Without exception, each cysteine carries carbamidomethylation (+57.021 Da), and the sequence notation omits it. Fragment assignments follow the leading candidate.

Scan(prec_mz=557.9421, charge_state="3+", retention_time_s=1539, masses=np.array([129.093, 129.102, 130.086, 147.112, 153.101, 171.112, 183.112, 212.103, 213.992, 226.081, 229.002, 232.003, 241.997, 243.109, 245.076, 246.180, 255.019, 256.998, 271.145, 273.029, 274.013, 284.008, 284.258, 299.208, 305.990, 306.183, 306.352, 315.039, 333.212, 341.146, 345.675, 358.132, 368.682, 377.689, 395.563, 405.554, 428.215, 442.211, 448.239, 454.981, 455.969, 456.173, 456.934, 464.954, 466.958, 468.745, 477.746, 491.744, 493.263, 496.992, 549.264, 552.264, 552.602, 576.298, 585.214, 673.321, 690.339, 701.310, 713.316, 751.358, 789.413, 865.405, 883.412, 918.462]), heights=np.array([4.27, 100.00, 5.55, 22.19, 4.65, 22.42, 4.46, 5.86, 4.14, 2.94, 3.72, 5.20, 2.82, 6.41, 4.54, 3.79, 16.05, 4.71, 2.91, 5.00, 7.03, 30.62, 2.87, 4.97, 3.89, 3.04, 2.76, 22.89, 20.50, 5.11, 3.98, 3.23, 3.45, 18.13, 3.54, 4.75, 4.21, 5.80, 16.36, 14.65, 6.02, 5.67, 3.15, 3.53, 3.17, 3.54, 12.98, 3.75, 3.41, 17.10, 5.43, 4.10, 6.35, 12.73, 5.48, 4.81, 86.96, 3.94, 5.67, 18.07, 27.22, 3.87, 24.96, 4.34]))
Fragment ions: y1 +K at 147.11, y2 +V at 246.18, y3 +S at 333.21, y4 +D at 448.24, y5 +Q at 576.30, y6 +N at 690.34, y6(2+) at 345.68, y7 +V at 789.41, y13(2+) at 751.36, b1 +(ac)-K at 171.11, b2 +K at 299.21, b6(2+) at 377.69, b7 +E at 883.41, b7(2+) at 442.21, b8(2+) +V at 491.74, y1-H2O at 129.10, y1-NH3 at 130.09, b6-H2O(2+) at 368.68, b7-H2O at 865.41, parent-NH3(3+) at 552.26, internal PN at 212.10, internal NQ at 243.11, internal ED at 245.08, internal PNE at 341.15, internal NQD at 358.13, internal PNED at 456.17, internal PNEDE at 585.21, parent-NH3(3+) iso1 at 552.60
Proposed peptides:
1) (ac)-KKPNEDEVNQDSVK, very high
Modifications: acetylation on the N-terminus; Theoretical neutral mass: 1670.8111 Da; Precursor mass error: -4.0 ppm; Protein match: Uncharacterized protein KIAA1143 (KIAA1143, Q96AT1); Position in protein: 119-132; Organism: Homo sapiens; Neutral mass: 1670.804 Da; Order not fixed by the main ion series: P3-D6

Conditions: organism=Homo sapiens. Digestion protease: trypsin. Precursors were fragmented using HCD.